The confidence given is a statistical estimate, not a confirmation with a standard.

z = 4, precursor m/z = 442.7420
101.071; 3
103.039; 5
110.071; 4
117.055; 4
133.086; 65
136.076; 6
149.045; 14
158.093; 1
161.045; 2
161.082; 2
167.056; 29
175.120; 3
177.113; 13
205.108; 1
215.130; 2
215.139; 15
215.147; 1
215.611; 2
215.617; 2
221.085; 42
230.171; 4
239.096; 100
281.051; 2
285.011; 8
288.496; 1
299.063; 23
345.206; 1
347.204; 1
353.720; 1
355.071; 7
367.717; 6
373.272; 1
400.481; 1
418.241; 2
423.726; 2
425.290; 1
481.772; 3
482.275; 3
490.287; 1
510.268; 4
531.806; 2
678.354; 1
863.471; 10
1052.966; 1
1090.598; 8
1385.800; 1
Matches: {"[+229.1629]-RNPHEVQPAYATR": "high"}
Mods: a TMT 6/10/11-plex tag on the N-terminus
Chemical formula: C74[13C]4H123N24[15N]O22
Calculated mass: 1766.9379 Da
Precursor mass error: +0.6 ppm
Matched intensity: 15%
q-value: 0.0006
Protein match: Egl nine homolog 1 (EGLN1, Q9GZT9)
Residues: 371-383
Protein's organism: Homo sapiens
Fragment ions:
- imm. Q, 101.071
- imm. H, 110.071
- imm. Y, 136.076
- y1-NH3+, 158.093
- y1+, 175.120
- whole tag, 230.171
- b5+++, 288.496
- y3+, 347.204
- b4++, 367.717
- b5-NH3++, 423.726
- b6++, 481.772
- b6++ 13C, 482.275
- y4+, 510.268
- y6+, 678.354
- b5+, 863.471
- b7+, 1090.598

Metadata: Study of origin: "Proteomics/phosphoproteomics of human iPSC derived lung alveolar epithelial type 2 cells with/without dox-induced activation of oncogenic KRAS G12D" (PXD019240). The sample was taken from Homo sapiens. Sample conditions: strain: iPSC line with NKX2-1 GFP and SFTPC tdTomato reporters; material: iPSC-derived alveolar epithelial type 2 cells; genotype: doxycycline-inducible KRAS G12D in AAVS1; extract: whole proteome; tmt mix: doxycycline vs vehicle. Digested with trypsin. The measurements were made on Q Exactive HF-X. Note that fragments of known charge are reported as if singly charged.